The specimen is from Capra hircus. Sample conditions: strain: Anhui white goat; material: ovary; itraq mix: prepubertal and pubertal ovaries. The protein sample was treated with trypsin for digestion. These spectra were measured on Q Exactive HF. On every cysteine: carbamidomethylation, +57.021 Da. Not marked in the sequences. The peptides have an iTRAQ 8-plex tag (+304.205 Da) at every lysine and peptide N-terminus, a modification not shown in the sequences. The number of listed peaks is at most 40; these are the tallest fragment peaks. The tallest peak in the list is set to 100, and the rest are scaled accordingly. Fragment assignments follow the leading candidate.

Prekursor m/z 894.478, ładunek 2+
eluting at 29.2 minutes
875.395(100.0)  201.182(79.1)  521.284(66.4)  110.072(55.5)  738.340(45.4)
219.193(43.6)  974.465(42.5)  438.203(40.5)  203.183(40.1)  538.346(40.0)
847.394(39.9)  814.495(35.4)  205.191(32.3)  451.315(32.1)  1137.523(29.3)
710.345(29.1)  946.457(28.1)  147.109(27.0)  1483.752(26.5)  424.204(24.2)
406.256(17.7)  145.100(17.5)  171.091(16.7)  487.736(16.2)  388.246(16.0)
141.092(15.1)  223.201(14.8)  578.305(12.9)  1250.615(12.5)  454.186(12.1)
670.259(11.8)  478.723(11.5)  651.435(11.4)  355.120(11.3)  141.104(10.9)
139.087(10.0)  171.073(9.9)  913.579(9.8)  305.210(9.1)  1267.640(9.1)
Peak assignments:
m/z 451.315: y1
m/z 538.346: y2
m/z 651.435: y3
m/z 814.495: y4
m/z 913.579: y5
m/z 406.256: b1
m/z 521.284: b2
m/z 578.305: b3
m/z 738.340: b4
m/z 875.395: b5
m/z 438.203: b5^2
m/z 974.465: b6
m/z 487.736: b6^2
m/z 1137.523: b7
m/z 1250.615: b8
m/z 478.723: b6-H2O^2
m/z 710.345: a4
m/z 355.120: internal GCH
m/z 454.186: internal GCHV
m/z 110.072: immonium H
m/z 305.210: whole tag
Candidate peptides: {"TDGCHVYLSK": "very strong, 99%"}
Modified residues: only the fixed ones
Chemical formula: C64[13C]14H126N20[15N]2O23S
Calculated monoisotopic mass: 1786.9497 Da
Share of listed intensity explained: 58%
Bond coverage: 9 of 9
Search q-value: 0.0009
Measured neutral mass: 1786.941 Da
Stretches of unproven order: none